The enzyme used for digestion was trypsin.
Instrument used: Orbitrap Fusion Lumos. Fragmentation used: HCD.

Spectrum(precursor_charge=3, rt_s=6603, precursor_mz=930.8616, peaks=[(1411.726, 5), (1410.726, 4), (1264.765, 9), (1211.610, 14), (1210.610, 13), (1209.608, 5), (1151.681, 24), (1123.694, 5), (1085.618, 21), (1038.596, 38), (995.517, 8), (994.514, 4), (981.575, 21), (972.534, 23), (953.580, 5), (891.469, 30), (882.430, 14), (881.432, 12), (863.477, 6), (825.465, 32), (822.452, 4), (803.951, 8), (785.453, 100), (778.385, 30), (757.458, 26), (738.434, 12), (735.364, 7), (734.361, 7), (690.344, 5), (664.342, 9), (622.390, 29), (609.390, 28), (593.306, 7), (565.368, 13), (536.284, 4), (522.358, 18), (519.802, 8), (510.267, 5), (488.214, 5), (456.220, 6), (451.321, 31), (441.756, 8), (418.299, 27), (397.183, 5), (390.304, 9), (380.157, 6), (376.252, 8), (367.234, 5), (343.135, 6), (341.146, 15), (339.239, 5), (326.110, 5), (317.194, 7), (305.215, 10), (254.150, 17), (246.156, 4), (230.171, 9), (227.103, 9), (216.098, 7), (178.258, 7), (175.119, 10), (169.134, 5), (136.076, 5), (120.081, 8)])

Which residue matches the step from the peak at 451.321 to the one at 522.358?
The residue matching the gap of 71.037 is alanine (A), residue mass 71.037.

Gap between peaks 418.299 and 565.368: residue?
The gap equals 147.069 and corresponds to phenylalanine (F), which has a residue mass of 147.068.

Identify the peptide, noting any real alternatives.
[TMTpro]-IFGYPVGIIGNNGVLFSESAK[TMTpro] [0.99]

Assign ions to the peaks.
120.081 (Imm-F), 136.076 (Imm-Y), 254.150 (internal-PVG), 305.215 (cleaved tag), 343.135 (internal-GNNG), 367.234 (internal-PVGI), 390.304 (a1), 418.299 (b1), 451.321 (y1), 522.358 (y2), 565.368 (b2), 609.390 (y3), 622.390 (b3), 738.434 (y4), 757.458 (a4), 785.453 (b4), 825.465 (y5), 953.580 (a6), 972.534 (y6), 981.575 (b6), 1038.596 (b7), 1085.618 (y7), 1151.681 (b8), 1264.765 (b9)
Further peaks fit a co-eluting peptide: [TMTpro]-AC[Carbamidomethyl]GANLPENFSISQIFSQAMAAR/3 at m/z 929.80, with 175.119 (y1), 246.156 (y2), 317.194 (y3), 536.284 (b2), 593.306 (b3), 664.342 (b4), 734.361 (y7), 778.385 (b5), 881.432 (y8), 891.469 (b6), 994.514 (y9), 1209.608 (y11)